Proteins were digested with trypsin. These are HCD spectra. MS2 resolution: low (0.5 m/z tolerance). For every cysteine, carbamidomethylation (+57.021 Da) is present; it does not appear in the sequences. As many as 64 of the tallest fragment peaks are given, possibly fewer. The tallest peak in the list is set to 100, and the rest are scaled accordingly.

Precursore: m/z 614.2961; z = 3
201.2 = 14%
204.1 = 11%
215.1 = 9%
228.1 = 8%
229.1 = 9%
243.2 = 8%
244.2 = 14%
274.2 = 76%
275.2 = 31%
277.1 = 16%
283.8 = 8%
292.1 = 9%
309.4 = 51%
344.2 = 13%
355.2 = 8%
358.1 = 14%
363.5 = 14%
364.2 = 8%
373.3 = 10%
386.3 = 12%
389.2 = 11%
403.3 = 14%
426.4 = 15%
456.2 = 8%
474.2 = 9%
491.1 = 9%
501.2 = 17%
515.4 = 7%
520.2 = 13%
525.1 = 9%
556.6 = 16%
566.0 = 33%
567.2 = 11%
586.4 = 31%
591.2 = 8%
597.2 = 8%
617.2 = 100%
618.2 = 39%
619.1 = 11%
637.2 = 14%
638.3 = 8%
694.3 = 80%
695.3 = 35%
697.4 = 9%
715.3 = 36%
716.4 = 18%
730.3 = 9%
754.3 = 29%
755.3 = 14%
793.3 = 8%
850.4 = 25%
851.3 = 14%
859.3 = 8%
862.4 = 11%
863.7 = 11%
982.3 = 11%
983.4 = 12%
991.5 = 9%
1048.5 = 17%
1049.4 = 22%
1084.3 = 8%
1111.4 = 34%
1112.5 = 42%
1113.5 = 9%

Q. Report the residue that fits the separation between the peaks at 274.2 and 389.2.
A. A difference of 115.0 is observed; it matches aspartate (D), residue mass 115.0.

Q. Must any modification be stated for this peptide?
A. The answer is no.

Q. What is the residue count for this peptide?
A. Its length is 15 residues.

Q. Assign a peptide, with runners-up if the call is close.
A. DGYRVYPMEIPMDVR - 0.99

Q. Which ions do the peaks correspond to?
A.
* 617.2 = y5
* 274.2 = y2
* 309.4 = y5^2
* 618.2 = y5 13C
* 1111.4 = b9
* 754.3 = b6
* 556.6 = b9^2
* 426.4 = b7^2
* 755.3 = b6 13C
* 520.2 = y4
* 389.2 = y3
* 863.7 = y14^2
* 982.3 = b8
* 730.3 = y6
* 474.2 = b4-18
* 859.3 = y7
* 591.2 = b5

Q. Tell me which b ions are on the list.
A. b5, b6, b7, b8 and b9.

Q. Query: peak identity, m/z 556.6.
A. That peak, m/z 556.6, is b9^2: the first 9 residues (DGYRVYPME), charge 2+.